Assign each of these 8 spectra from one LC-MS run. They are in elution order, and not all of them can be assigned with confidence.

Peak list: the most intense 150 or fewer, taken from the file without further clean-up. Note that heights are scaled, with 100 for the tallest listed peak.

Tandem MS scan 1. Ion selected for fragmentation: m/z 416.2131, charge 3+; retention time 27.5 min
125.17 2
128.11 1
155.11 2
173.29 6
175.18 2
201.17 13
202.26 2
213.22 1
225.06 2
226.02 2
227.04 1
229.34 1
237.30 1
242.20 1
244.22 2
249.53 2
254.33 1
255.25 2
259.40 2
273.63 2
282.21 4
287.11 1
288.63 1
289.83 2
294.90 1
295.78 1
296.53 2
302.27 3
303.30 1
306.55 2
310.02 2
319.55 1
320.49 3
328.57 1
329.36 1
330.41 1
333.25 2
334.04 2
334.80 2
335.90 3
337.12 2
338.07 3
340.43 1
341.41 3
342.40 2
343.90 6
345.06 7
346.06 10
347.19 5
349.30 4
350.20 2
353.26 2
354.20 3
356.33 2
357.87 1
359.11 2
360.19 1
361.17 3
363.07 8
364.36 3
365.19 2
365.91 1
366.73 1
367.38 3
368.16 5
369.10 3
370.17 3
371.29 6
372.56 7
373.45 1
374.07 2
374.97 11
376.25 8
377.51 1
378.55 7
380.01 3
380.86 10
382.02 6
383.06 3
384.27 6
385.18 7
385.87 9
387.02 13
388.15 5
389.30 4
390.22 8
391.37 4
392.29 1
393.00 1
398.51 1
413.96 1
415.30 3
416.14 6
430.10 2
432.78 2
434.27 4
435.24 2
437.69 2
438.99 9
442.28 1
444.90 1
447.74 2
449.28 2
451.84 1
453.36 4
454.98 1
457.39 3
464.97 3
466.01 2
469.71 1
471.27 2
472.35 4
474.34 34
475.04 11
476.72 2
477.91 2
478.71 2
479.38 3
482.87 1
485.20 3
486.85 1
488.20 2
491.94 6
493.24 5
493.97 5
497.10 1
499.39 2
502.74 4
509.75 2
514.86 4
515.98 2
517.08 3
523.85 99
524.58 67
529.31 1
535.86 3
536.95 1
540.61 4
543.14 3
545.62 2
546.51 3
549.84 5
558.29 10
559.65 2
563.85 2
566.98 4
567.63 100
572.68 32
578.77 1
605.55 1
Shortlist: unknown

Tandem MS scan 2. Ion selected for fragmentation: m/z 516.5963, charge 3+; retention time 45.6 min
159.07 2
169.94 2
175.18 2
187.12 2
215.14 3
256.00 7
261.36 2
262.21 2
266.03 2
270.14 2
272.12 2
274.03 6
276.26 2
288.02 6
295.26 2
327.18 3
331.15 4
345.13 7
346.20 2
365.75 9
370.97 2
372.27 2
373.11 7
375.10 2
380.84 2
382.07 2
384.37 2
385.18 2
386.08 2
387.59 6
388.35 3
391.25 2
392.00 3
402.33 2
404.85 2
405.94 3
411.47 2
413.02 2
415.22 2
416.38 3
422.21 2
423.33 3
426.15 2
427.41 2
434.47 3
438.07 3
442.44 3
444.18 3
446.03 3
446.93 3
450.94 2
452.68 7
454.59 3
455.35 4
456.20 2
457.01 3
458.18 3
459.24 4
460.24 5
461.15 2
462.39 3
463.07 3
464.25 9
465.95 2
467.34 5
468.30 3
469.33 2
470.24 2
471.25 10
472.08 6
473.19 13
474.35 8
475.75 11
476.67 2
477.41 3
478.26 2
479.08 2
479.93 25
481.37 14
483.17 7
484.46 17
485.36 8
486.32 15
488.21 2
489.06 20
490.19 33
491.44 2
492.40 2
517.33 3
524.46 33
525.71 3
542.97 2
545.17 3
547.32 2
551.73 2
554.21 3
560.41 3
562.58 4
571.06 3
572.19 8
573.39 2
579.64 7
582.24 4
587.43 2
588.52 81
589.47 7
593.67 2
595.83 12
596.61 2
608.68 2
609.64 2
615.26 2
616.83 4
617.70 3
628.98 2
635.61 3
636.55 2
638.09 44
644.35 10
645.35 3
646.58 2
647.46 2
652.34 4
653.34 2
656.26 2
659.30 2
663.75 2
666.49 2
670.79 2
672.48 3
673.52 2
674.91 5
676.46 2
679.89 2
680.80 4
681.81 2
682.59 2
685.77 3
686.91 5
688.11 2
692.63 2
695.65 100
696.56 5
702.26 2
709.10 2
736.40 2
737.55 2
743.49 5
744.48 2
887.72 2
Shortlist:
- GTDVQAW(+15.99)IRGC(+57.02)RL, fair, 75%
- something else, speculative, 25%
Fragment ions: 274.03 = b3; 373.11 = b4; 464.25 = y11+++; 473.19 = b12+++ or a5; 489.06 = y7++; 524.46 = y8++; 572.19 = b6; 573.39 = b6 iso1; 588.52 = y9++; 638.09 = y10++; 644.35 = y5-NH3; 645.35 = y5-NH3 iso1; 695.65 = y11++

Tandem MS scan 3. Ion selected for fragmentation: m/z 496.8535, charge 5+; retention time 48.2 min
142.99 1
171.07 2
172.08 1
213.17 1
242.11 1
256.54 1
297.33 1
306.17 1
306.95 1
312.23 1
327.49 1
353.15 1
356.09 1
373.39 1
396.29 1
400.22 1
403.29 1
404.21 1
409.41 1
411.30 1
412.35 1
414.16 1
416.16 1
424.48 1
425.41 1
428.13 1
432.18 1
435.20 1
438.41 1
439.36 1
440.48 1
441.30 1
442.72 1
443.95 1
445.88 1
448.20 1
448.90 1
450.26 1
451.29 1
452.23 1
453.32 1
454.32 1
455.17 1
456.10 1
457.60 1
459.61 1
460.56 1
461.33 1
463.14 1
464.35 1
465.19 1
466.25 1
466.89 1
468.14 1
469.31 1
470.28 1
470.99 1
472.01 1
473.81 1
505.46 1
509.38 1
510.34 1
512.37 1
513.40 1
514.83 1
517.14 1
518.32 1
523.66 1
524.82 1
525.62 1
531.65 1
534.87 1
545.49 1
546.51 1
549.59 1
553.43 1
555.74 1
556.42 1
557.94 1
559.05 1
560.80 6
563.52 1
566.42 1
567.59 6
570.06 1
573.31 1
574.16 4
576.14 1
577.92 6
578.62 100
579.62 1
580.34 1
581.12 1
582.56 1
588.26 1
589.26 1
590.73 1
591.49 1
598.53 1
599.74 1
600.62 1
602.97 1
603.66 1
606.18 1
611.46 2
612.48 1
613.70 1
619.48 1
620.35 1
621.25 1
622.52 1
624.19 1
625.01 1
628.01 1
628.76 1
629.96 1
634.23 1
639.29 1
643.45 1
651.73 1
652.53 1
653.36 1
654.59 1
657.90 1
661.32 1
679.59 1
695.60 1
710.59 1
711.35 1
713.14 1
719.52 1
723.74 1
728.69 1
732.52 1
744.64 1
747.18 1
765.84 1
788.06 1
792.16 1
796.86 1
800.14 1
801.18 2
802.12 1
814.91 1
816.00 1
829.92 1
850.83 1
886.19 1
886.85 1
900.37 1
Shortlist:
- AVAGSHPVAVQC(+57.02)QEAQLVVTVHR and an aluminium ion in place of three protons (+23.958 Da), position not fixed by the fragments, tentative, 40%
- something else, tentative, 60%
Fragment ions: 611.46 = y5; 612.48 = y5 iso1

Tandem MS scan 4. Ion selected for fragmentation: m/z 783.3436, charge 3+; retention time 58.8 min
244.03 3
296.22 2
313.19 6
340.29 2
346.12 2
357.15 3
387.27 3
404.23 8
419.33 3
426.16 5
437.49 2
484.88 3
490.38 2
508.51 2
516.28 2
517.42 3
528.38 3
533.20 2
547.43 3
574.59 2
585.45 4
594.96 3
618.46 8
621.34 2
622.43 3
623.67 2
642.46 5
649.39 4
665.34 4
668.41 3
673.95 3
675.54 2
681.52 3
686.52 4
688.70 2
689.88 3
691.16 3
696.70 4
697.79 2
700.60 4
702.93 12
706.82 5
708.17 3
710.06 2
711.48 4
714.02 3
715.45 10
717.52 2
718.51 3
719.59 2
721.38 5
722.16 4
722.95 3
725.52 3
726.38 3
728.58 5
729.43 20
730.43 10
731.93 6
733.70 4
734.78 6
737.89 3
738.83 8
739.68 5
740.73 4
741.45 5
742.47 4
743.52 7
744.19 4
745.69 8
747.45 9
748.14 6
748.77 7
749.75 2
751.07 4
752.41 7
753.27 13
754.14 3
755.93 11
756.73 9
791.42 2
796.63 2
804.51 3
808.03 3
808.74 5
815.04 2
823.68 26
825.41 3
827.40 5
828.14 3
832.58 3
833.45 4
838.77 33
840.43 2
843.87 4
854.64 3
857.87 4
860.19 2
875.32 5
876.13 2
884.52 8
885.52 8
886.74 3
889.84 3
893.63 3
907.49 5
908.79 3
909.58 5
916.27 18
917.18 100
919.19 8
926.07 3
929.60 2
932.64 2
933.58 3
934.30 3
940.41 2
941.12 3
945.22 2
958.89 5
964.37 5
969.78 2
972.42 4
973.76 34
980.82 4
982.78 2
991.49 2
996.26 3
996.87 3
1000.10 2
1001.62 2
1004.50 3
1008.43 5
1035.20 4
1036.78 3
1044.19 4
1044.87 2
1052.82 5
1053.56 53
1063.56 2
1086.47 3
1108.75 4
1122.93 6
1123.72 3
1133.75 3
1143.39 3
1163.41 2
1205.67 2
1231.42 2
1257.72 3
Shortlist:
- NEC(+57.02)IWTDM(+15.99)LSNFGHSGHQAK, speculative, 15%
- NEC(+57.02)IWTDMLSNFGH(+15.99)SGHQAK, speculative, 5%
- NEC(+57.02)IWTDMLSNFGHSGH(+15.99)QAK, speculative, 5%
- something else, fair, 75%
Fragment ions, taking the likeliest candidate: 244.03 = b2; 346.12 = y3; 702.93 = b5; 715.45 = y13++; 823.68 = y15++; 916.27 = y16++; 919.19 = b7

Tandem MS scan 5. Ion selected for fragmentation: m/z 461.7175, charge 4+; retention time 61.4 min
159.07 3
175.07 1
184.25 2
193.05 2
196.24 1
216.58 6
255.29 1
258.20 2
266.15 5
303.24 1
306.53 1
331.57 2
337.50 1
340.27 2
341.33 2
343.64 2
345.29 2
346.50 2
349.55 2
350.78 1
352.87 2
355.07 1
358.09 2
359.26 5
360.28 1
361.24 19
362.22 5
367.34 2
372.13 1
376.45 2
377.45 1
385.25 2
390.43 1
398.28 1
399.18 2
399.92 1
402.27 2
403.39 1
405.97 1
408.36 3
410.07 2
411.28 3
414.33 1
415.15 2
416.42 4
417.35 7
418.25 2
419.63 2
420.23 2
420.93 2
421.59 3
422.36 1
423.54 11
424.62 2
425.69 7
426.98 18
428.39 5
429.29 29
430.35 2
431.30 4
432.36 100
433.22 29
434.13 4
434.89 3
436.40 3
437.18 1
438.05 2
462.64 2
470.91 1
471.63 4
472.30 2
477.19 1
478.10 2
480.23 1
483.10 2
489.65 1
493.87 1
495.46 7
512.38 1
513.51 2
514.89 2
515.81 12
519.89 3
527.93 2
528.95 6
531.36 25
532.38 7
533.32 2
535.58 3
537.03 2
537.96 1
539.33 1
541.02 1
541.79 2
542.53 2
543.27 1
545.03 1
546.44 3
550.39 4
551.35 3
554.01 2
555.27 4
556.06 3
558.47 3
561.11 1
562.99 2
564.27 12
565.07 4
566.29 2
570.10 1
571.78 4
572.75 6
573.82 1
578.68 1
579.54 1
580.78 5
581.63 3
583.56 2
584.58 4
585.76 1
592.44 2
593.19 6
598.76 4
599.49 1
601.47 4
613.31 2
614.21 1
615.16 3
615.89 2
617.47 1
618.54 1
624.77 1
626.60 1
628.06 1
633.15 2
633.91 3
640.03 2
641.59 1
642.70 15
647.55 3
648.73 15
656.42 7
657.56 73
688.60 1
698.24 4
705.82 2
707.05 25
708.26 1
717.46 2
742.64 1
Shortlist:
- KIVSDGNGM(+15.99)NAWVAWR, carrying an aluminium ion in place of three protons (+23.958 Da) at an undetermined site, good, 90%
Source protein: Lysozyme C (LYZ, P00698)
Fragment ions: 159.07 = imm W; 361.24 = y2; 362.22 = y2 iso1; 428.39 = b4; 432.36 = y3; 433.22 = y3 iso1; 531.36 = y4; 532.38 = y4 iso1; 564.27 = b11++; 648.73 = b12-H2O++ or b12-NH3++; 657.56 = b12++; 707.05 = b13++; 717.46 = y5

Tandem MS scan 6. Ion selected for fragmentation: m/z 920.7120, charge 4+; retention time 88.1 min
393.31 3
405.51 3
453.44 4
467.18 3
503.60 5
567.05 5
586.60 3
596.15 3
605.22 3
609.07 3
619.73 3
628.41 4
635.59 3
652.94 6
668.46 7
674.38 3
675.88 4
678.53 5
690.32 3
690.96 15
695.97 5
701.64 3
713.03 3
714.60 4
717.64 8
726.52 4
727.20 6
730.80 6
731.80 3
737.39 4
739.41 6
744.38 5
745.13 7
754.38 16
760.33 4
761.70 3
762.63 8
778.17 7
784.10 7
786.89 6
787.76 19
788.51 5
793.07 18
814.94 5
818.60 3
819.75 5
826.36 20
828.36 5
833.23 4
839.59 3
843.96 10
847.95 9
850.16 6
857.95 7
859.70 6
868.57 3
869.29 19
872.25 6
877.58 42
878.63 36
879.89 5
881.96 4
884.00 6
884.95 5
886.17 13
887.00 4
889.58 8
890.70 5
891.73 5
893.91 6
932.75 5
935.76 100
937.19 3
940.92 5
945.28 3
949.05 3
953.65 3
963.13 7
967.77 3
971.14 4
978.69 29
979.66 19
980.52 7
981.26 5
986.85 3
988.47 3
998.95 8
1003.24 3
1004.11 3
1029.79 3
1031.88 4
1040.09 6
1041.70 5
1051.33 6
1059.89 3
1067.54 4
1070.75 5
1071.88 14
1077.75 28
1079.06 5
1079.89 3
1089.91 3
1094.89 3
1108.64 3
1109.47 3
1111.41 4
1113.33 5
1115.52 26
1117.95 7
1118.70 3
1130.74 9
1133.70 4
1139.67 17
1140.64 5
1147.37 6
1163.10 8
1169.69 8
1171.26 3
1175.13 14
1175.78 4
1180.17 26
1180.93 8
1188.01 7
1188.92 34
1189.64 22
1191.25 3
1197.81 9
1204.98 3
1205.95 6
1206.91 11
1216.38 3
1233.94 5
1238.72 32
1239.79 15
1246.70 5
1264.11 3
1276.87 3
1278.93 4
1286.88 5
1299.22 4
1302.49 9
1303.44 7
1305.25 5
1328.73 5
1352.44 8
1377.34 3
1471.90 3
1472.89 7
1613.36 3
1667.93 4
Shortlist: no confident match

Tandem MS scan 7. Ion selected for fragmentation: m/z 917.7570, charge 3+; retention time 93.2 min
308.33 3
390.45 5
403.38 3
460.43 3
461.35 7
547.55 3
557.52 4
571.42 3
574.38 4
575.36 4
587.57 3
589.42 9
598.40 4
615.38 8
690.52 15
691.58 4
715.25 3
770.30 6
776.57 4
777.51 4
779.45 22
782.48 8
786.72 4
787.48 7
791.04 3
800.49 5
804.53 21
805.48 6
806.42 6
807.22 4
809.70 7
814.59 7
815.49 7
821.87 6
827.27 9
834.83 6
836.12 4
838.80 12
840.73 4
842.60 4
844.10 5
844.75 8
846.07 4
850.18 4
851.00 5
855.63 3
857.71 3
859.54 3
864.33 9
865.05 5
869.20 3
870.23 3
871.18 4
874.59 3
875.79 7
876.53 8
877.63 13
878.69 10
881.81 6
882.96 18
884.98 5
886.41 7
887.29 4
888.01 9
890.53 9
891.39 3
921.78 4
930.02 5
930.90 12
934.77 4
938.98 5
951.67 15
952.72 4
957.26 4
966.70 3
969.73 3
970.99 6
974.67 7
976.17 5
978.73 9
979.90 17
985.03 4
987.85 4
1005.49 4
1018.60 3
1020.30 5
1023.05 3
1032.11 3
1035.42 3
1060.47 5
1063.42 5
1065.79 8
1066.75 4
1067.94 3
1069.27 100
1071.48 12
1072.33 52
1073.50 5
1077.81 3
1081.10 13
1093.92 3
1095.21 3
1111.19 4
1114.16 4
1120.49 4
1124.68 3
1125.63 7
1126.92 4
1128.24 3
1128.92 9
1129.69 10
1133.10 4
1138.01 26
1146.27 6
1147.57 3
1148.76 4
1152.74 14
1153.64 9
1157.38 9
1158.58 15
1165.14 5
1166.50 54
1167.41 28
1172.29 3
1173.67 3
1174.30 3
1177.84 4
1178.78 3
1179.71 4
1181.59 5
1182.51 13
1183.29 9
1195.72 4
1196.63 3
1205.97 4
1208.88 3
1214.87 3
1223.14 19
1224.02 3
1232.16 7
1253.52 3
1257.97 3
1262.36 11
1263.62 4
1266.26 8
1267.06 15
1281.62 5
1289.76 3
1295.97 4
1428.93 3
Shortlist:
- GYSLGNW(+15.99)VC(+57.02)AAKFESNFNTQATNR, fair, 70%
- something else, speculative, 30%
Fragment ions: 308.33 = b3; 390.45 = y3; 461.35 = y4; 589.42 = y5; 690.52 = y6; 691.58 = y6 iso1; 804.53 = y7; 805.48 = y7 iso1; 951.67 = y8; 952.72 = y8 iso1; 979.90 = y17++; 1065.79 = y9; 1066.75 = y9 iso1; 1124.68 = b10; 1138.01 = y19++; 1152.74 = y10; 1153.64 = y10 iso1; 1157.38 = y20-H2O++; 1166.50 = y20++; 1195.72 = b11; 1196.63 = b11 iso1; 1428.93 = y12

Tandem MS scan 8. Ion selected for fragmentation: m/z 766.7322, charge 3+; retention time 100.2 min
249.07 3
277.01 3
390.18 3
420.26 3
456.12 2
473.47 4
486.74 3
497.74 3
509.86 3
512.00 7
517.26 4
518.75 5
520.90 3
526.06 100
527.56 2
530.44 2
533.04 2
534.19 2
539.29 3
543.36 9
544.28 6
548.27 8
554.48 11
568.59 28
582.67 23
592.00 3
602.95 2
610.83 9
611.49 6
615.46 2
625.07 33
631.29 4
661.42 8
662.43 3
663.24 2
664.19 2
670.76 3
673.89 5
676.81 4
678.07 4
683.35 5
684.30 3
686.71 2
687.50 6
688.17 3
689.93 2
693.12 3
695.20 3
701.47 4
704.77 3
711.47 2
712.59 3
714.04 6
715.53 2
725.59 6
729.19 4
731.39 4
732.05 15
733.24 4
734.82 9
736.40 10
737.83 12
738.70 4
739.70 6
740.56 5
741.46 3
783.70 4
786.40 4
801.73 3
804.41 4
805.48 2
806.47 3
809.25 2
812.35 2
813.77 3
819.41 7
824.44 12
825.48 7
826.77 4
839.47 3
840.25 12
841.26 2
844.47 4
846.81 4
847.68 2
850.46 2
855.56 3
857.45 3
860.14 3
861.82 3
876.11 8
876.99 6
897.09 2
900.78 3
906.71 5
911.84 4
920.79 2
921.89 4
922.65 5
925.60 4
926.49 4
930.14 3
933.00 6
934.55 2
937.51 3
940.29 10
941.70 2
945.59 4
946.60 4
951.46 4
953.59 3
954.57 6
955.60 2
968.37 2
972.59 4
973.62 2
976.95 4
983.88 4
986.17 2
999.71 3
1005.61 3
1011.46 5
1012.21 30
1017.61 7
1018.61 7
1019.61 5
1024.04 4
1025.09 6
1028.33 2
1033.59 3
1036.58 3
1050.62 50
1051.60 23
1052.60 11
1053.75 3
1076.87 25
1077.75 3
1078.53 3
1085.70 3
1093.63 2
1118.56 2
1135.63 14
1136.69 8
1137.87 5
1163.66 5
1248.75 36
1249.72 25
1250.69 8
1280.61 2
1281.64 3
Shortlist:
- LYAEERYPILPEYLQC(+71.04)VK, fair, 70%
- something else, speculative, 30%
Fragment ions: 420.26 = y3; 526.06 = y8++; 548.27 = y4; 568.59 = b9++; 582.67 = y9++; 625.07 = b10++; 661.42 = y5; 662.43 = y5 iso1; 737.83 = b12++; 824.44 = y6; 825.48 = y6 iso1; 925.60 = b7; 940.29 = b15++; 953.59 = y7; 1050.62 = y8; 1051.60 = y8 iso1; 1076.87 = b17++; 1135.63 = b9; 1136.69 = b9 iso1; 1163.66 = y9; 1248.75 = b10; 1249.72 = b10 iso1

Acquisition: The biological source of the sample is Gallus gallus. Sample conditions: strain: Lohmann Tradition laying hens; material: egg vitelline membrane; time: 28 days storage; treatment: storage at 20 °C. The proteins had been digested by trypsin. Spectrometer: LTQ Orbitrap Velos. Fragment tolerance: 0.5 m/z.